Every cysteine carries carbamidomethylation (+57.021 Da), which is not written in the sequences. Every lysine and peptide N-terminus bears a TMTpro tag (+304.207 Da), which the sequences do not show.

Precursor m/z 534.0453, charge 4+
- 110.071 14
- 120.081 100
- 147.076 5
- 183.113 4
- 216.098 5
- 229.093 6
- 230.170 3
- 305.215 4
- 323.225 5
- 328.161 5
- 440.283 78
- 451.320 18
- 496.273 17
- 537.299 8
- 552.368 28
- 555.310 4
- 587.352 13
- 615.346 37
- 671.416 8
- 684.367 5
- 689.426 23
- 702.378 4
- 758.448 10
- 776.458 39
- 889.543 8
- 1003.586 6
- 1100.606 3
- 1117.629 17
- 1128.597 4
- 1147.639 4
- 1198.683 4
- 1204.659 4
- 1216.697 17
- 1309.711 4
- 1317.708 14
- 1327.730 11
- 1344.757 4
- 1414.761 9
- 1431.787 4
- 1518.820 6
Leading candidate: FYSSQVNNISHTK - 0.99
Calculated monoisotopic mass: 2132.1511 Da
Intensity explained: 72%
Protein: Actin nucleation-promoting factor WASL (Wasl, O08816)
Organism: Rattus norvegicus
Peak labels: immonium H at 110.071 | immonium F at 120.081 | SQ internal at 216.098 | NN internal at 229.093 | intact tag at 305.215 | VNN internal at 328.161 | y1 at 451.320 | y2 at 552.368 | a2 at 587.352 | b2 at 615.346 | y3-H2O at 671.416 | b3-H2O at 684.367 | y3 at 689.426 | b3 at 702.378 | y4-H2O at 758.448 | y4 at 776.458 | y5 at 889.543 | y6 at 1003.586 | y7-NH3 at 1100.606 | y7 at 1117.629 | y8-H2O at 1198.683 | y8 at 1216.697 | y9-NH3 at 1327.730 | y9 at 1344.757 | y10-NH3 at 1414.761 | y10 at 1431.787 | y11 at 1518.820

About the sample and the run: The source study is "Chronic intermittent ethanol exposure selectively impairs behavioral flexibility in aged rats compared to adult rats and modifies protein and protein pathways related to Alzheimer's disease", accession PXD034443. The specimen is from Rattus norvegicus. Experimental condition: material: hippocampus; time: young adult (8 weeks old at start); tmt mix: ethanol gavage and water gavage rats; fraction: 15. The protease used was trypsin. The instrument in this experiment was Q Exactive HF.